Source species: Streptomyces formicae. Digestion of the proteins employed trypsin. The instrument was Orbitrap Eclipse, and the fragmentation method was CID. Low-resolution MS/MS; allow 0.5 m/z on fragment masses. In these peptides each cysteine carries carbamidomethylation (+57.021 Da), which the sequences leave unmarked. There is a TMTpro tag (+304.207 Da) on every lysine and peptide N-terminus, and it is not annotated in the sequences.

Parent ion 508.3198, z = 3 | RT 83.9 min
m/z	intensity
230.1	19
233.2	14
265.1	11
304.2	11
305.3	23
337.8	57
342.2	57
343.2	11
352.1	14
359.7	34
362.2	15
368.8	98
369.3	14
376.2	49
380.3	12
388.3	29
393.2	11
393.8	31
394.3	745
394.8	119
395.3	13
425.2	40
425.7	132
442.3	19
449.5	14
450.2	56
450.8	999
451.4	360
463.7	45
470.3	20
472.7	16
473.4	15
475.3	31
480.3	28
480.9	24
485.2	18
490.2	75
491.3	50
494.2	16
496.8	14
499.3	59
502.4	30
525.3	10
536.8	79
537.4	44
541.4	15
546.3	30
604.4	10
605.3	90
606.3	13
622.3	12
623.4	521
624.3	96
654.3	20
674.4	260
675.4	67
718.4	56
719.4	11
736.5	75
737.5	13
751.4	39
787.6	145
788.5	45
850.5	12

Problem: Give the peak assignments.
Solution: 450.8: b6(2+), 394.3: b5(2+), 623.4: y3, 451.4: y1, 674.4: b4, 787.6: b5, 425.7: y5(2+), 368.8: y4(2+), 624.3: y3+i, 605.3: y3-H2O, 736.5: y4, 675.4: b4+i, 337.8: b4(2+), 788.5: b5+i, 475.3: b2, 546.3: b3, 606.3: y3-H2O+i, 737.5: y4+i

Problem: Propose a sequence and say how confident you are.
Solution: GIAQILDGK
Match confidence: 99%